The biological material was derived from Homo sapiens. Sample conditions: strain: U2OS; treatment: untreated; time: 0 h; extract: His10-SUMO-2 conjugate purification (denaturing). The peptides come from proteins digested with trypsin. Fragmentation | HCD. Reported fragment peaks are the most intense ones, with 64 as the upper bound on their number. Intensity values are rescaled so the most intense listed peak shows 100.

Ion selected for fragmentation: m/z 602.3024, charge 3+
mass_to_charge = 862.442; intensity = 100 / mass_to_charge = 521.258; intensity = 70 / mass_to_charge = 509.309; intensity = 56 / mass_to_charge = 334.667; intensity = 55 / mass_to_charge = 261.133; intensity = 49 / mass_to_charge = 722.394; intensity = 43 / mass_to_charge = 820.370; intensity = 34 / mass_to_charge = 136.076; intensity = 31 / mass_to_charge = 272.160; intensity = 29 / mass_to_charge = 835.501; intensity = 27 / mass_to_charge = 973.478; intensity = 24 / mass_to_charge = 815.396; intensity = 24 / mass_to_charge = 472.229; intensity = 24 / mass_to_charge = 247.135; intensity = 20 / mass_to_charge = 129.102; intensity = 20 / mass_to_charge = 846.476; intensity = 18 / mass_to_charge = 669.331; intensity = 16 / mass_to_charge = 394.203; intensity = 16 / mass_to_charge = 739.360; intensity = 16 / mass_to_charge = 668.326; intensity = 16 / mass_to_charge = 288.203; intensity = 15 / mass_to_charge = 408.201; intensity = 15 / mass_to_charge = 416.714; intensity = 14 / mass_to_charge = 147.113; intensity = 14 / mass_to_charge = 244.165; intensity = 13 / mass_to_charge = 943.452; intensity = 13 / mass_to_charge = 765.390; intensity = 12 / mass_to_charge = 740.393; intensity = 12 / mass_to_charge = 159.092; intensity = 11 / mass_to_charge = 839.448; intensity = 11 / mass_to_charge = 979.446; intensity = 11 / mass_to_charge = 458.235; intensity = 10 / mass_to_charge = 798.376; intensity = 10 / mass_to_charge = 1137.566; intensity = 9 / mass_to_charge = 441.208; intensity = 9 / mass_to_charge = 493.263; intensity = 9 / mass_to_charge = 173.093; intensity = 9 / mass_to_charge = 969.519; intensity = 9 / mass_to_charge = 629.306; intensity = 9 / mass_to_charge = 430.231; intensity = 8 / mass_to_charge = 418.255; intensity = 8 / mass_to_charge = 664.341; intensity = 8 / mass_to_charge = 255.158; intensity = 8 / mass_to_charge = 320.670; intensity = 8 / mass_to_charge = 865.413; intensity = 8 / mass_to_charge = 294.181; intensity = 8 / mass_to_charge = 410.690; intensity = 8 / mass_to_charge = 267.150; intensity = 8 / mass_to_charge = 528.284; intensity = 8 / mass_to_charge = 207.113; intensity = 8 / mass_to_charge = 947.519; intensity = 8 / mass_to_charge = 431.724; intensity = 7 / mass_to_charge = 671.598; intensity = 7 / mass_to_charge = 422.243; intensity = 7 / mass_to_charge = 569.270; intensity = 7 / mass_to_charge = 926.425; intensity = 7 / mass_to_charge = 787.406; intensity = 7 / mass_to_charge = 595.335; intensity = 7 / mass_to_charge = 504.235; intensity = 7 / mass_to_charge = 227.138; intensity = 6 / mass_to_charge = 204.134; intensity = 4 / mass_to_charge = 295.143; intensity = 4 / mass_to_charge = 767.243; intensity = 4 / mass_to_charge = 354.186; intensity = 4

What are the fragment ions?
147.113 = y1 +K; 294.181 = y2 +F; 422.243 = y3 +Q; 664.341 = y5 +NQ; 765.390 = y6 +T; 862.442 = y7 +P; 431.724 = y7^2; 1137.566 = y9 +FQ; 521.258 = b4; 261.133 = b4^2; 668.326 = b5 +F; 334.667 = b5^2; 815.396 = b6 +F; 408.201 = b6^2; 943.452 = b7 +Q; 472.229 = b7^2; 129.102 = y1-H2O; 973.478 = y8-NH3; 504.235 = b4-NH3; 926.425 = b7-NH3; 493.263 = a4; 267.150 = int FF-CO; 295.143 = int FF; 441.208 = int QPTN; 569.270 = int PTNQQ

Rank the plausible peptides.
{"[Carbamyl]-RSPHFFQPTNQQFK": "99%"}